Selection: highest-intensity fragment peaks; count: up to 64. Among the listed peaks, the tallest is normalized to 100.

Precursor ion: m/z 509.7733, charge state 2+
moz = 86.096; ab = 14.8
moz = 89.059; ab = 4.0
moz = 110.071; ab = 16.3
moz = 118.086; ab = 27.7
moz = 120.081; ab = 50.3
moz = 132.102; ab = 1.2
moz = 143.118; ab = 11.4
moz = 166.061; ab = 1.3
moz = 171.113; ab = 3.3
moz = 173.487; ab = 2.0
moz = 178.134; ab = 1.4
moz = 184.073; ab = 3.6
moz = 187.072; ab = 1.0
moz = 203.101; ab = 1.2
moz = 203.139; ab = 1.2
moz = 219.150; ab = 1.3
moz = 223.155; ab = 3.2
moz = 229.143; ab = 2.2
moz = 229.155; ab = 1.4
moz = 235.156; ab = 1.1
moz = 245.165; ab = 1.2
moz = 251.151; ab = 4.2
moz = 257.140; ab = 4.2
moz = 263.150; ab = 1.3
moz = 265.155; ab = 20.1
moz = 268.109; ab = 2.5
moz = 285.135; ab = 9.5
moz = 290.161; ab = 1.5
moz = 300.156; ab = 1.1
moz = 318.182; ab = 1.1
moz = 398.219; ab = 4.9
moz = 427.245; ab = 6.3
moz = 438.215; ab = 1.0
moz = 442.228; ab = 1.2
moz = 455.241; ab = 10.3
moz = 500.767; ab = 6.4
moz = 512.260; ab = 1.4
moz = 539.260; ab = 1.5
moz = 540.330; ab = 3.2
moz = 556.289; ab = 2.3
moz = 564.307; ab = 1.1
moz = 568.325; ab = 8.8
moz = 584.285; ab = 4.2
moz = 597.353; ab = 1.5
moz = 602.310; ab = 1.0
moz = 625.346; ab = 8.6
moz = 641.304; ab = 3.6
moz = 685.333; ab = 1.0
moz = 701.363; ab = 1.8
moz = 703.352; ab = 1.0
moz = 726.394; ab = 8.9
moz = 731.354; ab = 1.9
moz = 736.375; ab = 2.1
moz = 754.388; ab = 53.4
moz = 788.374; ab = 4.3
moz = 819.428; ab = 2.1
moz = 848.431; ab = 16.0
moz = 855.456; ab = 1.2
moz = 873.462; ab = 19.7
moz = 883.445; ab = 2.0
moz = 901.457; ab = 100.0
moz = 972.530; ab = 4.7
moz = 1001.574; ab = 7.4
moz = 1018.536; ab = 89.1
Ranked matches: {"GLFHLGEFV": 0.99}
Mods: none
Calculated mass: 1017.5284 Da
Cleavages seen: 7 of 8
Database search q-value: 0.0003
From protein: DNA damage-binding protein 1 (DDB1, Q16531)
Organism: Homo sapiens
Residues the ladder does not order: G1-L2
Assigned peaks:
- L/I immonium, 86.096
- H immonium, 110.071
- y1, 118.086
- F immonium, 120.081
- a2, 143.118
- b2, 171.113
- int GE, 187.072
- int HL-CO, 223.155
- int HL, 251.151
- int FH-CO, 257.140
- y2, 265.155
- int FH, 285.135
- int LGE, 300.156
- b3, 318.182
- int LFH, 398.219
- a4, 427.245
- b8-H2O^2+, 442.228
- b4, 455.241
- prec-H2O^2+, 500.767
- a5, 540.330
- y5, 564.307
- b5, 568.325
- a6, 597.353
- b6, 625.346
- y6, 701.363
- a7, 726.394
- b7-H2O, 736.375
- b7, 754.388
- y7, 848.431
- a8, 873.462
- b8-H2O, 883.445
- b8, 901.457
- prec, 1018.536

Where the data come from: Organism of origin: Homo sapiens. Recorded for this sample: run type: fraction series; strain: SK-N-MC expressing HLA-A*02:01; material: cells; health: Ewing sarcoma; treatment: untreated; extract: HLA class I peptides (bb7.2 immunoprecipitation); fraction: 1. Enzyme: none (no digestion step). The instrument was Orbitrap Fusion.